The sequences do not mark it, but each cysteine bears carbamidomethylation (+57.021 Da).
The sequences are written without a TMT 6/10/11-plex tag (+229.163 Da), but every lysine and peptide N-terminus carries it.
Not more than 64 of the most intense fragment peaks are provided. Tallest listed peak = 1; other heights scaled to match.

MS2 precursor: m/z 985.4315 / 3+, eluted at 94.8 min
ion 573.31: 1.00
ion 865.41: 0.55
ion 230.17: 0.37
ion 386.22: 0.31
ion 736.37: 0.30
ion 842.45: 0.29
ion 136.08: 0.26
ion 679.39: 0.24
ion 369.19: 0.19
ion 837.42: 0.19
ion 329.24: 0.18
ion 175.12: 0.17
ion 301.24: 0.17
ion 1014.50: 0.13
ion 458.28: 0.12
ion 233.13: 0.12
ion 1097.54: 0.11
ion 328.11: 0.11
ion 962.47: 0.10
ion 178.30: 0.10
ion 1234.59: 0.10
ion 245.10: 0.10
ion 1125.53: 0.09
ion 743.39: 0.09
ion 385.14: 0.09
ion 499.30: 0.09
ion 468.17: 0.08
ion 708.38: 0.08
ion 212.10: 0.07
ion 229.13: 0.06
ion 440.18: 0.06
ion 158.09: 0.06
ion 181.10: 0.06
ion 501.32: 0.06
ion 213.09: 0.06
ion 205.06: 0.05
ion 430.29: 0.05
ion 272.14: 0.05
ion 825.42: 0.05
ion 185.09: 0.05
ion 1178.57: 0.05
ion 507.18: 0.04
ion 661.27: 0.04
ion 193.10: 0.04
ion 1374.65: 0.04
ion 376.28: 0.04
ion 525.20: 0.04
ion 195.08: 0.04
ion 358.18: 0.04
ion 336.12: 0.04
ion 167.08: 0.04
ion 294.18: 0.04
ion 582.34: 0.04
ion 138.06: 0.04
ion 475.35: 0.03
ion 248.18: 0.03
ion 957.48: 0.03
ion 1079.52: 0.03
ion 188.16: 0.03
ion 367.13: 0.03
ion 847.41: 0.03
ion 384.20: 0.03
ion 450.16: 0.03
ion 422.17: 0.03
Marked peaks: 175.12: y1, 386.22: y3, 499.30: y4, 743.39: y6, 329.24: b1, 458.28: b2, 573.31: b3, 736.37: b4, 865.41: b5, 962.47: b6, 1125.53: b7, 158.09: y1-NH3, 272.14: y2-NH3, 369.19: y3-NH3, 582.34: y5-CH4SO, 679.39: y6-CH4SO, 842.45: y7-CH4SO, 957.48: y8-CH4SO, 1014.50: y9-CH4SO, 1234.59: y11-CH4SO, 847.41: b5-H2O, 301.24: a1, 430.29: a2, 708.38: a4, 837.42: a5, 1097.54: a7, 185.09: int PD-CO, 205.06: int GM[Oxidation], 212.10: int PN, 213.09: int PD, 245.10: int PM[Oxidation], 328.11: int PDD, 336.12: int YGD, 358.18: int PYP, 385.14: int PDDG, 136.08: imm Y, 230.17: tag ion
Putative peptide: VEDYEPYPDDGM[Oxidation]GYGDYPM[Oxidation]LPNR, 99%
Modifications: oxidation on M12 and oxidation on M19
Elemental formula: C127[13C]4H185N28[15N]O45S2
Theoretical neutral mass: 2953.2625 Da
Mass error: +3.4 ppm
Share of listed intensity explained: 82%
Bond coverage: 11 of 22
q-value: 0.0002
Order not shown by the fragments: P8-Y17, P18-M19, P21-N22

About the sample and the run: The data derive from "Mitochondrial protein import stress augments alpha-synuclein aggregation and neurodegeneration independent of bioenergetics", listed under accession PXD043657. The sample analysed here came from Mus musculus. Conditions of this sample: material: spinal cord, Triton X-100 insoluble fraction; extract: 0.5% Triton X-100 insoluble fraction. Enzyme: trypsin. For these measurements the instrument was Orbitrap Fusion Lumos.